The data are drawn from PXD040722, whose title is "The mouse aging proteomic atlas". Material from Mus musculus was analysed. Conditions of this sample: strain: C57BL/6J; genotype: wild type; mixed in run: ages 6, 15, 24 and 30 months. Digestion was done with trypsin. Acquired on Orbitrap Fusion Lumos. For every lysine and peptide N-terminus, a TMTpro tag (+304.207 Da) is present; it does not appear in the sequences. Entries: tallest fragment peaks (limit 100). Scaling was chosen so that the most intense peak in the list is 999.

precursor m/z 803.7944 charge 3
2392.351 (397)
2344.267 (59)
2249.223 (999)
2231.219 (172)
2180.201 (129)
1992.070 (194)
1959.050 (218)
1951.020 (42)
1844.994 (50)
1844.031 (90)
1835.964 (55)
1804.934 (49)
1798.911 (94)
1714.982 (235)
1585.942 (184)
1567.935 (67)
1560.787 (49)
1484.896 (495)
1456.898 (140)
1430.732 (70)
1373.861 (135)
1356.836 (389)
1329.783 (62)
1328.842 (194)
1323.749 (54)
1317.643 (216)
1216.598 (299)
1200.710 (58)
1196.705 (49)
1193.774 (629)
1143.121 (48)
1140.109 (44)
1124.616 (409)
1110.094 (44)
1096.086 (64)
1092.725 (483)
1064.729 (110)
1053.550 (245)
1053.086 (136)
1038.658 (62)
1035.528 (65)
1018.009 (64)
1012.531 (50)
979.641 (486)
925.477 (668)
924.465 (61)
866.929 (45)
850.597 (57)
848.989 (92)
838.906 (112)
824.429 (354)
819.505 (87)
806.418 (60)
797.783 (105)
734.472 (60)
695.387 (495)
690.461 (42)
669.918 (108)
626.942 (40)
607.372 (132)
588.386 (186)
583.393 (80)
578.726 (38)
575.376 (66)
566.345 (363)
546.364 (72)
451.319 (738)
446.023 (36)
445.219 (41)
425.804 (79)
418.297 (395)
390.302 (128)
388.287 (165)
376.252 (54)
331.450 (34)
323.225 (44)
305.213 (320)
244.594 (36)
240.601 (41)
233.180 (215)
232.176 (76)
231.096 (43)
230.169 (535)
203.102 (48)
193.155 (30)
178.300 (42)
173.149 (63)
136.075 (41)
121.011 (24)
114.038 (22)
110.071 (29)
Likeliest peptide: IKELTYQTEEDK, probability 99%
Elemental formula: C89[13C]21H180N18[15N]6O34 | Matched intensity: 60% | Cleavages seen: 11 of 11 | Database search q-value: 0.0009 | Order not shown by the fragments: none
Annotation: 451.319 -> y1; 566.345 -> y2; 695.387 -> y3; 824.429 -> y4; 925.477 -> y5; 1216.598 -> y7; 1317.643 -> y8; 1430.732 -> y9; 1992.070 -> y11; 418.297 -> b1; 850.597 -> b2; 425.804 -> b2^2; 979.641 -> b3; 1092.725 -> b4; 1193.774 -> b5; 1356.836 -> b6; 1484.896 -> b7; 1585.942 -> b8; 1714.982 -> b9; 1844.031 -> b10; 1959.050 -> b11; 806.418 -> y4-H2O; 1035.528 -> y6-H2O; 588.386 -> b5-H2O^2; 669.918 -> b6-H2O^2; 1567.935 -> b8-H2O; 848.989 -> b9-H2O^2; 390.302 -> a1; 1064.729 -> a4; 1328.842 -> a6; 1456.898 -> a7; 797.783 -> precursor-H2O^3; 203.102 -> internal-TE-CO; 231.096 -> internal-TE; 136.075 -> imm. Y; 305.213 -> cleaved tag